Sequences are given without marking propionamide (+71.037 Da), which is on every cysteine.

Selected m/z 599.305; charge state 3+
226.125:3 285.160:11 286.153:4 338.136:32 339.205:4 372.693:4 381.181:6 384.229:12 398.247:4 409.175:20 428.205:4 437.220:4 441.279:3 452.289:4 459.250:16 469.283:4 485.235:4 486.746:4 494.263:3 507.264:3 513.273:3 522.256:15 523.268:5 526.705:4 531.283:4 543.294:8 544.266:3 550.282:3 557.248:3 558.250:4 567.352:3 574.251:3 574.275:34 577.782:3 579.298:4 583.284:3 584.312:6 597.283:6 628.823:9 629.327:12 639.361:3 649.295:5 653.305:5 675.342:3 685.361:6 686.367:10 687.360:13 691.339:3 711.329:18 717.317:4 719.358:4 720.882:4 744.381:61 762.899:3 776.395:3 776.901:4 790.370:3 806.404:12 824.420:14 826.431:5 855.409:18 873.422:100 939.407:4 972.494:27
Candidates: {"EPEALGNLVEGLDFHR": "99%"}
Modifications: none
Calculated monoisotopic mass: 1794.8901 Da
Matched intensity: 73%
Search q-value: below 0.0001
From protein: Calcium/calmodulin-dependent protein kinase type II subunit alpha (CAMK2A, Q9UQM7)
Protein's organism: Homo sapiens
Identified fragments: 873.42 [y7] | 744.38 [y6] | 574.28 [y4] | 338.14 [b3-H2O] | 972.49 [y8] | 409.18 [b4-H2O] | 855.41 [y7-H2O] | 711.33 [b7] | 459.25 [y3] | 522.26 [b5-H2O] | 824.42 [b8] | 687.36 [y5] | 806.40 [b8-H2O] | 629.33 [y11++ M+1] | 628.82 [y11++] | 543.29 [y9++] | 685.36 [y12++] | 597.28 [b6] | 486.75 [y8++] | 372.69 [y6++] | 428.21 [y7-H2O++] | 720.88 [y13++] | 776.90 [y14-NH3++] | 437.22 [y7++] | 557.25 [y4-NH3] | 776.40 [y14-H2O++]

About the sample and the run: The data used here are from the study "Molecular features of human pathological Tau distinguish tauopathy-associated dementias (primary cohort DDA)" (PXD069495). The biological material was derived from Homo sapiens. Sample details: material: cerebral cortex; clinical group: chronic traumatic encephalopathy; extract: sarkosyl-insoluble fraction. The peptides result from digestion with trypsin. The peptides were measured on timsTOF Pro.